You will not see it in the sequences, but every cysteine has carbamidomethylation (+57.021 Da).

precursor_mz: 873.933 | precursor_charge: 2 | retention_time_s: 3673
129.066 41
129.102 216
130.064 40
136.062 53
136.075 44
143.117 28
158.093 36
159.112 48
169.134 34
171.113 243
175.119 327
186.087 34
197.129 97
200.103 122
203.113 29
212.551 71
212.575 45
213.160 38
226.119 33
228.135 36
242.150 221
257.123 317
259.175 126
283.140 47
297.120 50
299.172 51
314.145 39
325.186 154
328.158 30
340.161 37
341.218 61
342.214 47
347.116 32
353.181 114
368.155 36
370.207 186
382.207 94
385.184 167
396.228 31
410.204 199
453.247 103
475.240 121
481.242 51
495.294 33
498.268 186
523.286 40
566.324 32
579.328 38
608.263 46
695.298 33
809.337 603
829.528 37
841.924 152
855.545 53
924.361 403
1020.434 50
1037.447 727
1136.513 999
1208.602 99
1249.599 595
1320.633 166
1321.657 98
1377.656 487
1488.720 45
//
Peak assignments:
175.12 → y(1) +R
608.26 → y(4) +SCW
695.30 → y(5) +S
809.34 → y(6) +N
924.36 → y(7) +D
1037.45 → y(8) +I
1136.51 → y(9) +V
1249.60 → y(10) +I
1320.63 → y(11) +A
1377.66 → y(12) +G
171.11 → b(2) +IG
242.15 → b(3) +A
370.21 → b(4) +Q
498.27 → b(6) +GA
158.09 → y(1)-NH3
353.18 → b(4)-NH3
410.20 → b(5)-NH3
481.24 → b(6)-NH3
143.12 → a(2)
342.21 → a(4)
129.07 → internal GA
186.09 → internal QG
200.10 → internal AQ
213.16 → internal IV
257.12 → internal GAQ
314.15 → internal GAQG
341.22 → internal GAIV
347.12 → internal CW
Best candidate: IGAQGAIVIDNSSCWR [0.99]
Modifications: only the fixed ones
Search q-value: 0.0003
Order not fixed by the main ion series: I1-G2, S13-W15

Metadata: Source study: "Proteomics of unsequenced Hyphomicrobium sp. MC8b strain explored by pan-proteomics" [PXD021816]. Sample source (organism): Hyphomicrobium sp. MC8b. Conditions of this sample: strain: MC8b; material: cells; medium: mineral minimal medium; time: exponential phase; genome: PRJEB40967. The proteins had been digested by trypsin. What were the spectra measured on? Q Exactive HF.